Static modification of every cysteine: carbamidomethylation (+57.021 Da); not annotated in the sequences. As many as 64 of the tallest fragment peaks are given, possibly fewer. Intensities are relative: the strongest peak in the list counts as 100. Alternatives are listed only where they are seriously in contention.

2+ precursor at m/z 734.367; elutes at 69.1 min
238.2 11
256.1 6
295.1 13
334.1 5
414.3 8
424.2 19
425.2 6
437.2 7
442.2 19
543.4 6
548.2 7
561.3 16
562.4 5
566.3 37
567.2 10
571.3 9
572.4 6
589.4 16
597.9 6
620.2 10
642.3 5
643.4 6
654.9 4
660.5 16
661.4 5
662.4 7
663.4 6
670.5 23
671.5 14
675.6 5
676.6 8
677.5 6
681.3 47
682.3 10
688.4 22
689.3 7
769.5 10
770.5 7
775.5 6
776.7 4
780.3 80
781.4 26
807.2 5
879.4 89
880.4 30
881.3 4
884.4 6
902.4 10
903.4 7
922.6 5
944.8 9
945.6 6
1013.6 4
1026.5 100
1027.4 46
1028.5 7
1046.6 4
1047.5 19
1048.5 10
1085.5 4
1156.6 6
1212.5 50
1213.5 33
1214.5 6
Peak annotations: 437.2: y3; 566.3: y4; 681.3: y5; 780.3: y6; 879.4: y7; 1026.5: y8; 1212.5: y9; 256.1: b2; 442.2: b3; 589.4: b4; 688.4: b5; 902.4: b7; 548.2: y4-H2O; 238.2: b2-H2O; 424.2: b3-H2O; 571.3: b4-H2O; 769.5: b6-H2O; 884.4: b7-H2O; 1013.6: b8-H2O; 414.3: a3; 561.3: a4; 567.2: y4 iso1; 682.3: y5 iso1; 689.3: b5 iso1; 781.4: y6 iso1; 880.4: y7 iso1; 903.4: b7 iso1; 1027.4: y8 iso1; 1213.5: y9 iso1
Hits:
- [Formyl]-VKWFVVDEFDR [50%]
- VK[Formyl]WFVVDEFDR [35%]
From protein: RNA helicase (TCDM_04204, V5B1V6)
Location: 186-196

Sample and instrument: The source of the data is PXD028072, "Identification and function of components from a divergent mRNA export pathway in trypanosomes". The specimen is from Trypanosoma cruzi Dm28c. Sample conditions: strain: Dm28c; treatment: pull-down bait TcSub2. Enzyme used for proteolysis: trypsin. Spectrometer: LTQ Orbitrap XL ETD. Low-resolution MS/MS; allow 0.5 m/z on fragment masses.